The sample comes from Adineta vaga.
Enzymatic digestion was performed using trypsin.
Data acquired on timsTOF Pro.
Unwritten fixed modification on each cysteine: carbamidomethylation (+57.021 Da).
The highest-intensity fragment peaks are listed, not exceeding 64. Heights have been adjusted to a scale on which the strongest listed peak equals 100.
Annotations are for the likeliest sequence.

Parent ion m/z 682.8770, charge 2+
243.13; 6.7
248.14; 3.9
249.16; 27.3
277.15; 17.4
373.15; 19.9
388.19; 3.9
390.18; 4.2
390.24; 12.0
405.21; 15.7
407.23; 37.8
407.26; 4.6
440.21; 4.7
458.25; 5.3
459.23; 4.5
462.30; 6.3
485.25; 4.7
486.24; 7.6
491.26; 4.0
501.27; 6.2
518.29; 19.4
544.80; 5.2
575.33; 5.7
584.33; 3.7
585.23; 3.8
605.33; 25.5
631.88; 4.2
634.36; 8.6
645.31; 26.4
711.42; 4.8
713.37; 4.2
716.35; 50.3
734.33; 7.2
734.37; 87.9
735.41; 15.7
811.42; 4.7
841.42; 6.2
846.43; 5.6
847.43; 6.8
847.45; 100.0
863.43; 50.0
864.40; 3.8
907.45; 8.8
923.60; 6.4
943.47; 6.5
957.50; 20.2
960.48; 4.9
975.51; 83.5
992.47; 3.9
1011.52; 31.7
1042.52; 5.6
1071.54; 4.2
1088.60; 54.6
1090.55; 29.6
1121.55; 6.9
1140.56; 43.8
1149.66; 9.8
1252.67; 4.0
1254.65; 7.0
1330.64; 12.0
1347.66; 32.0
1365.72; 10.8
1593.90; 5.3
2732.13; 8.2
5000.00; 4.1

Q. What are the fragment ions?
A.
m/z 405.21: y3
m/z 605.33: y5
m/z 734.37: y6
m/z 975.51: y8
m/z 1088.60: y9
m/z 544.80: y9++
m/z 277.15: b2
m/z 390.24: b3
m/z 518.29: b4
m/z 847.45: b7
m/z 388.19: y3-NH3
m/z 716.35: y6-H2O
m/z 957.50: y8-H2O
m/z 501.27: b4-NH3
m/z 249.16: a2
m/z 243.13: IE internal

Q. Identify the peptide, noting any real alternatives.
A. LYLQIESLTER, 0.99

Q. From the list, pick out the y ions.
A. y3, y5, y6, y8 and y9.

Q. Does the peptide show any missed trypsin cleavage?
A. None.